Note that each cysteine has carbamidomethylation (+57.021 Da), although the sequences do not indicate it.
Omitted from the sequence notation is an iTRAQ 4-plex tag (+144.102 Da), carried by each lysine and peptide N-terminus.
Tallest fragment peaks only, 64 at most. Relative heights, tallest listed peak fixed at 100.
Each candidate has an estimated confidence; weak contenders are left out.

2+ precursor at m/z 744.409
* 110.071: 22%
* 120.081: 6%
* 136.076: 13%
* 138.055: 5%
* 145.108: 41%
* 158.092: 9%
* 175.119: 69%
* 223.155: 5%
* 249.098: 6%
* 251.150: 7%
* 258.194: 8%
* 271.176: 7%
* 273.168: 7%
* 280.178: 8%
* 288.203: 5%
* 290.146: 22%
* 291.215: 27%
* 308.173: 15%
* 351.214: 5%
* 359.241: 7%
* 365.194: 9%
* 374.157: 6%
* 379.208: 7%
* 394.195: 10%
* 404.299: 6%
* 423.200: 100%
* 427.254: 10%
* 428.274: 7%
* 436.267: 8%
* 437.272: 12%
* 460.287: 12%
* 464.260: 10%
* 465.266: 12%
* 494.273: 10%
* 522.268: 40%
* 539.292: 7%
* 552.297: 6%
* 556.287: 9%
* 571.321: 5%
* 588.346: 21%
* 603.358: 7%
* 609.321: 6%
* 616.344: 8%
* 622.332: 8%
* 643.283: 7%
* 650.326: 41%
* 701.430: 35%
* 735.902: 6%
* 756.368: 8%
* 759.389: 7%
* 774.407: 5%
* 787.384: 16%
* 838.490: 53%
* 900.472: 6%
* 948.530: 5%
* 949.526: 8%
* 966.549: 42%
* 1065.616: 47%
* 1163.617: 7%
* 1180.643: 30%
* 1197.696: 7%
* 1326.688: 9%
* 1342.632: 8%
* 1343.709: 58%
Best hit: YDVQHLQTALR, probability 99%
PTMs: only the fixed ones | Chemical formula: C63[13C]3H106N19[15N]O19 | Monoisotopic mass: 1486.8014 Da | Bond coverage: 10 of 10 | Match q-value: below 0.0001 | From protein: Golgi SNAP receptor complex member 2 (Gosr2, O35166) | Position in protein: 75-85 | Precursor neutral mass: 1486.803 Da
Explained peaks: 175.119 (y1), 288.203 (y2), 359.241 (y3), 460.287 (y4), 588.346 (y5), 701.430 (y6), 838.490 (y7), 966.549 (y8), 1065.616 (y9), 1180.643 (y10), 308.173 (b1), 423.200 (b2), 522.268 (b3), 650.326 (b4), 787.384 (b5), 394.195 (b5^2), 900.472 (b6), 158.092 (y1-NH3), 271.176 (y2-NH3), 571.321 (y5-NH3), 948.530 (y8-H2O), 949.526 (y8-NH3), 1163.617 (y10-NH3), 556.287 (b8-H2O^2), 280.178 (a1), 494.273 (a3), 622.332 (a4), 759.389 (a5), 223.155 (int(HL-CO)), 251.150 (int(HL)), 365.194 (int(VQH)), 379.208 (int(QHL)), 110.071 (Imm-H), 136.076 (Imm-Y), 145.108 (cleaved tag)

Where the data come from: Taxonomy: Mus musculus. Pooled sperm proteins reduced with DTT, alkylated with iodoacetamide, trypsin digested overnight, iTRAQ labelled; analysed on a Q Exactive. The sample: material: sperm; itraq mix: Cmtm4 knockout and wild type. Enzymatic digestion was performed using trypsin. The mass spectrometer used for acquisition was Q Exactive.